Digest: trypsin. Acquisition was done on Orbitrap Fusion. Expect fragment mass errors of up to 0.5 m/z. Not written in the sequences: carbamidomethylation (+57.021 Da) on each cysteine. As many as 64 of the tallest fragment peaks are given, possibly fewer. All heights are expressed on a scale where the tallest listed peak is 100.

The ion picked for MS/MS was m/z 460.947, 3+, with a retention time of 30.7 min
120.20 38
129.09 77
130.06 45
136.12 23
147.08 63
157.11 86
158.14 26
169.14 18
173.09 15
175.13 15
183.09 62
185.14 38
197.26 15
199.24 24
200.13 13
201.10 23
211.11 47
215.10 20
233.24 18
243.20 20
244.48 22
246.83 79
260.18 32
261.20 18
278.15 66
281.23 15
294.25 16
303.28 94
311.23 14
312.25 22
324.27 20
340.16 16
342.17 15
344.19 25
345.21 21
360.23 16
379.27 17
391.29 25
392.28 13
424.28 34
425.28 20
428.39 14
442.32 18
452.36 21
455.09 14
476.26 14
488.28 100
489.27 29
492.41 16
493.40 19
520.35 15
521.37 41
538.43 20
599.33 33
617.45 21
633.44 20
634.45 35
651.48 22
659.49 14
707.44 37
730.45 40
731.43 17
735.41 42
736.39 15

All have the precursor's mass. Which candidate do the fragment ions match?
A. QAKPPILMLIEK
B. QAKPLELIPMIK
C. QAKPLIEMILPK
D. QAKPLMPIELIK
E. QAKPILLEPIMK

E = QAKPILLEPIMK. Matched fragment ions of the b and y series: 6 for A, 9 for B, 8 for C, 6 for D and 11 for E.

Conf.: confident, 99%
Peak labels:
y1-H2O 129.09
y1 147.08
b2-NH3 183.09
y2-H2O 260.18
y2 278.15
y3 391.29
precursor-H2O^3+ 455.09
y4 488.28
y4 13C 489.27
b5-H2O 520.35
b5 538.43
y5 617.45
b6-H2O 633.44
b6 651.48
y6 730.45
y6 13C 731.43